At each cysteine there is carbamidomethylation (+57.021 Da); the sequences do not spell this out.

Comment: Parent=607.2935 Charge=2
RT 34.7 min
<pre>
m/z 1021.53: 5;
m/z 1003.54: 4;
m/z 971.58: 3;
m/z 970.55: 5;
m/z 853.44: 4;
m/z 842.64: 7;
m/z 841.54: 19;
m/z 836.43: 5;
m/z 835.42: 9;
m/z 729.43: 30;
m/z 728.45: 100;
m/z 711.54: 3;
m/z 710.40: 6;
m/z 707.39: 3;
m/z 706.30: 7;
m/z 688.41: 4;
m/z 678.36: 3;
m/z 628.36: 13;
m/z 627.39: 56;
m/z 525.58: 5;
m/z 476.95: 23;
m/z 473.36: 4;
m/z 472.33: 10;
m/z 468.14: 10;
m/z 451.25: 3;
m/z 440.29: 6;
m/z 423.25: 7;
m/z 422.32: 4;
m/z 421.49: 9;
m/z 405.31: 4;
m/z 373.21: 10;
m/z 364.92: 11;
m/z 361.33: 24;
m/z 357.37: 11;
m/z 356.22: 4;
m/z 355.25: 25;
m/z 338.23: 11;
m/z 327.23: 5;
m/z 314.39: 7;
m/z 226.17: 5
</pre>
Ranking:
* ENEITHESVR | 99%
Modified residues: none | Molecular formula: C49H80N16O20 | Precursor error: -0.8 ppm | Intensity explained: 83% | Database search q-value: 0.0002 | Source protein: Probable cytosol aminopeptidase (pepA, Q6MH10) | Residues whose order the peaks leave open: E1-N2, H6-E7, S8-R10
Peak annotations:
226.17	b2-H2O
314.39	y5++
355.25	b3-H2O
361.33	y3
364.92	y6++
373.21	b3
421.49	y7++
468.14	b4-H2O
472.33	y4-H2O
476.95	y8-H2O++
627.39	y5
628.36	y5 M+1
706.30	b6-H2O
710.40	y6-H2O
711.54	y6-H2O M+1
728.45	y6
729.43	y6 M+1
835.42	b7-H2O
841.54	y7
842.64	y7 M+1
853.44	b7
970.55	y8
971.58	y8 M+1
1021.53	b9-H2O

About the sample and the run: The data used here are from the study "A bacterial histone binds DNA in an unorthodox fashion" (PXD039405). Sample conditions: organism: Bdellovibrio bacteriovorus; material: cells; extract: sucrose gradient top fraction (soluble cytosolic proteins); method: LTQ Orbitrap Velos, CID, 120 min stepped gradient. Protein cleavage by trypsin. Fragmentation type: CID. Fragment masses are of low resolution, good to about 0.5 m/z.